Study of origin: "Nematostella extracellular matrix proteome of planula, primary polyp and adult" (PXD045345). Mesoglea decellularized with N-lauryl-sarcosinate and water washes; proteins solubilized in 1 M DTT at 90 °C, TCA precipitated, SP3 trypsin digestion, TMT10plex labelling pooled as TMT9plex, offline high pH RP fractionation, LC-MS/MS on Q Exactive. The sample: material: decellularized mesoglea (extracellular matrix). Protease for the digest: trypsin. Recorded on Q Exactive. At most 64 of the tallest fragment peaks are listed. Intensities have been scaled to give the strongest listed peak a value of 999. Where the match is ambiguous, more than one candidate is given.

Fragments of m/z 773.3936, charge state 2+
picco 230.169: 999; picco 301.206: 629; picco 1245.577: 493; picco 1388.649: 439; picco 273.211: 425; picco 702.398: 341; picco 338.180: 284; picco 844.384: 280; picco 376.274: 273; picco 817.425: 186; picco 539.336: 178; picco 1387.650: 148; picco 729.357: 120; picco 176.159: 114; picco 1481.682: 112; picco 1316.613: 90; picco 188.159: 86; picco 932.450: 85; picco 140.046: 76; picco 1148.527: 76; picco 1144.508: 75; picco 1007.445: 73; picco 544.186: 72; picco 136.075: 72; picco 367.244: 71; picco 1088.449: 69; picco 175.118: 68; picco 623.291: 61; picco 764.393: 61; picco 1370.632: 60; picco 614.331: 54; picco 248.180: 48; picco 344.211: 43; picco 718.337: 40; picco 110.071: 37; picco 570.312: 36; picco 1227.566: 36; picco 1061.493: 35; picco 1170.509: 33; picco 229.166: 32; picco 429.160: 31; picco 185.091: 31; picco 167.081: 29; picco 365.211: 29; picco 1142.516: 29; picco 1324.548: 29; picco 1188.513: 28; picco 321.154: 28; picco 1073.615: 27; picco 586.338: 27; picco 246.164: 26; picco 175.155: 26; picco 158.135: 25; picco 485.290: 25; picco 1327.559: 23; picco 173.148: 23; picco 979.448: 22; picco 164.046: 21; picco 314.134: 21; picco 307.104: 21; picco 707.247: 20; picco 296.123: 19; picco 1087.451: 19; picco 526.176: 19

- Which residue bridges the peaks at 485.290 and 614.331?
  Difference 129.041, in line with glutamate (E) (residue mass 129.043).

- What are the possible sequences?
  [+229.1629]-APSEDDYYK[+229.1629] - 99%

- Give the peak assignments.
  136.08 (imm(Y)), 167.08 (int PS-H2O), 185.09 (int PS), 230.17 (intact tag), 273.21 (a_1+), 296.12 (int PSE-H2O), 301.21 (b_1+), 314.13 (int PSE), 376.27 (y_1+), 429.16 (int PSED), 485.29 (b_3+), 539.34 (y_2+), 544.19 (int PSEDD), 586.34 (a_4+), 614.33 (b_4+), 623.29 (y_8++), 702.40 (y_3+), 707.25 (int PSEDDY), 729.36 (b_5+), 764.39 (prec-H2O++), 817.43 (y_4+), 844.38 (b_6+), 932.45 (y_5+), 979.45 (a_7+), 1007.45 (b_7+), 1061.49 (y_6+), 1142.52 (a_8+), 1148.53 (y_7+), 1170.51 (b_8+), 1227.57 (y_8-H2O+), 1245.58 (y_8+)

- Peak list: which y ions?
  y1, y2, y3, y4, y5, y6, y7 and y8.

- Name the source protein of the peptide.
  FERM domain-containing protein (NEMVEDRAFT_v1g176215, A7T1E3), residues 252 to 260.